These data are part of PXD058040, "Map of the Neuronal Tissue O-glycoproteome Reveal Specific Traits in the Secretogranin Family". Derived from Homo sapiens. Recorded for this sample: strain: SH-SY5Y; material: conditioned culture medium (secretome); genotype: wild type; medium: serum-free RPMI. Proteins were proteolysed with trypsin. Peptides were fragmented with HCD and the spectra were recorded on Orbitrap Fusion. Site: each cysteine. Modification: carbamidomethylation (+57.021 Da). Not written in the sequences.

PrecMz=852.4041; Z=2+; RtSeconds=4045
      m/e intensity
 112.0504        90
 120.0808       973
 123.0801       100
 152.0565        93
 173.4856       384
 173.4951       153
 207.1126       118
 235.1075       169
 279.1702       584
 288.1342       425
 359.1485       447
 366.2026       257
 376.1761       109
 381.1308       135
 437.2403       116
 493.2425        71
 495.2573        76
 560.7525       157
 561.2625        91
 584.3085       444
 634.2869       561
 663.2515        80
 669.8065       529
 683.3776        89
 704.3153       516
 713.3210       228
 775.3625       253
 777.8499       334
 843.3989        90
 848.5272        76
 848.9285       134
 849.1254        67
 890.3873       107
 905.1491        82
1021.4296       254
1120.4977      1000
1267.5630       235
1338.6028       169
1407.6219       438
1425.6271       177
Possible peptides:
1. FGVEQDVDMVFASFI (0.99)
Mods: none; Elemental formula: C79H114N16O24S; Mass error: +1.4 ppm; Source protein: Pyruvate kinase PKM (PKM, P14618); Residues the ladder does not order: F1-Q5, D6-V7, F14-I15
Ion assignments: y2 = 279.1702, y3 = 366.2026, y4 = 437.2403, y5 = 584.3085, y6 = 683.3776, b5 = 561.2625, b7 = 775.3625, b8 = 890.3873, b9 = 1021.4296, b10 = 1120.4977, b11 = 1267.5630, b12 = 1338.6028, b13 = 1425.6271, b13-H2O = 1407.6219, prec-H2O(2+) = 843.3989, int. SF-CO = 207.1126, int. SF = 235.1075, F immonium = 120.0808